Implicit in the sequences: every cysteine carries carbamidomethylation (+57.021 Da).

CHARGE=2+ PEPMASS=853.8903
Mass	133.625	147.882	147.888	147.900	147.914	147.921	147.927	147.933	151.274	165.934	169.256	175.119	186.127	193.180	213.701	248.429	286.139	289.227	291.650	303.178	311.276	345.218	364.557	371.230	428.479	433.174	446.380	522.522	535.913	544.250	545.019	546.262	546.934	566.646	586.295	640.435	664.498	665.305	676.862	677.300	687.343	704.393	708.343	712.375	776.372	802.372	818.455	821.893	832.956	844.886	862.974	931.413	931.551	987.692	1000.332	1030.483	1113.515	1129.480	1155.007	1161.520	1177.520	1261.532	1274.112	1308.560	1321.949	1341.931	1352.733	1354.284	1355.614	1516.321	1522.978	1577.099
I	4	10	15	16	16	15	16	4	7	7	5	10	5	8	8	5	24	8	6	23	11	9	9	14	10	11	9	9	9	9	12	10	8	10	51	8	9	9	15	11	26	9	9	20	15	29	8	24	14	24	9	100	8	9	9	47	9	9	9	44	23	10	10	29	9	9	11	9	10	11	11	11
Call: IGDLM[Oxidation]MVEDTPADAGR, high, 95%
PTMs: oxidation on M5
Share of listed intensity explained: 48%
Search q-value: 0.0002
Precursor neutral mass: 1705.766 Da
Stretches of unproven order: I1-D3, P11-D13, A14-G15
Ion assignments: 175.119 [y1]; 303.178 [y3]; 586.295 [y6]; 687.343 [y7]; 802.372 [y8]; 931.413 [y9]; 1030.483 [y10]; 1161.520 [y11]; 1308.560 [y12]; 286.139 [b3]; 546.262 [b5]; 677.300 [b6]; 776.372 [b7]; 712.375 [b7-CH4SO]; 821.893 [prec-CH4SO(2+)]; 844.886 [prec-H2O(2+)]; 433.174 [int. GDLM[Oxidation]]

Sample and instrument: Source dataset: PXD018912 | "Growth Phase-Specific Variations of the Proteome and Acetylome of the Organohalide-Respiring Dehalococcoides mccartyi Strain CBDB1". The biological material was derived from Dehalococcoides mccartyi CBDB1. Conditions of this sample: strain: CBDB1; material: cells; medium: carbonate-buffered synthetic medium with acetate, hydrogen and 1,2,3-trichlorobenzene. The digestion used trypsin.